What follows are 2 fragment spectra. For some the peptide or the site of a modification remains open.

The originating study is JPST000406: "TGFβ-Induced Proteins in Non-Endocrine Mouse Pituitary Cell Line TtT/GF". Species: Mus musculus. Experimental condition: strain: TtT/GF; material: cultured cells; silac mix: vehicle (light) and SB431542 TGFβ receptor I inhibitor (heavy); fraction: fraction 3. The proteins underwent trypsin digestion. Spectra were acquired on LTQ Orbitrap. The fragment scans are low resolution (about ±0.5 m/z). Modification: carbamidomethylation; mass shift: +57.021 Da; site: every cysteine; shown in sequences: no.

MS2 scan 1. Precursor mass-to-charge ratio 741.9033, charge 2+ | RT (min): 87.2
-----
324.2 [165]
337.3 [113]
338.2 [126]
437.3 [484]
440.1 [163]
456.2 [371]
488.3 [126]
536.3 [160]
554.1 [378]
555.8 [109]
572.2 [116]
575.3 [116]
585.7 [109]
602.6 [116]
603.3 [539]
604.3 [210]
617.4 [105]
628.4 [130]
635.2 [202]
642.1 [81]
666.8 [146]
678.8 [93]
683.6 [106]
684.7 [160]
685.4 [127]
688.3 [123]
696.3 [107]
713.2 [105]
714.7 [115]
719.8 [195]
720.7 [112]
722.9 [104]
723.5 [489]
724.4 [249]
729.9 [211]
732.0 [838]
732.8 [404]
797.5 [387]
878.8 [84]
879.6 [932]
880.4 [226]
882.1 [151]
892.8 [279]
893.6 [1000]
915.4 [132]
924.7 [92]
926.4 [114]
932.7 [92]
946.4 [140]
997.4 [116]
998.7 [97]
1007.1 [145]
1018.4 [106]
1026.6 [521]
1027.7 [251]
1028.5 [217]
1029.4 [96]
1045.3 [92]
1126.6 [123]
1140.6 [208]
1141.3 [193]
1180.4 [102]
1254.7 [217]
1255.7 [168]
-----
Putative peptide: EPESFPFVILGNK[Label:13C(6)], 55%
Peak annotations: 324.2 y3; 437.3 y4; 893.6 y8; 338.2 b3-H2O; 572.2 b5-H2O; 915.4 b8-H2O

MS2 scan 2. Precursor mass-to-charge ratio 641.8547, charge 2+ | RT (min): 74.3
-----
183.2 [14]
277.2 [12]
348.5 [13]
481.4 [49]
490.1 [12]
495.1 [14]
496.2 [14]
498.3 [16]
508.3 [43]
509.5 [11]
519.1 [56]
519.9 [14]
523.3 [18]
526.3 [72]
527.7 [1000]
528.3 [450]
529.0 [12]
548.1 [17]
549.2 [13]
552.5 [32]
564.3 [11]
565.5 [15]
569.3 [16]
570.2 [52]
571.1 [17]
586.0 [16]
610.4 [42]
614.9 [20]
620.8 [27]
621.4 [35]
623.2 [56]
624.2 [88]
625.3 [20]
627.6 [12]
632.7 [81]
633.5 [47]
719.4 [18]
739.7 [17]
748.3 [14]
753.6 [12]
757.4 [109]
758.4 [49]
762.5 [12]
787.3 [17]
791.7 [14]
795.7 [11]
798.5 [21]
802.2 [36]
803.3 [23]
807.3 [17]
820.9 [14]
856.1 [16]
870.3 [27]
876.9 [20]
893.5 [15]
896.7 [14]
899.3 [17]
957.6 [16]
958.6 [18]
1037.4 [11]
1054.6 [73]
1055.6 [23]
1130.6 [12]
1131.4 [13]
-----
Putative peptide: LDPSIFESLQK[Label:13C(6)], 99%
Peak annotations: 481.4 y4; 610.4 y5; 757.4 y6; 870.3 y7; 1054.6 y9; 527.7 y9²⁺; 526.3 b5; 508.3 b5-H2O; 632.7 p-H2O²⁺; 758.4 y6 isotope; 1055.6 y9 isotope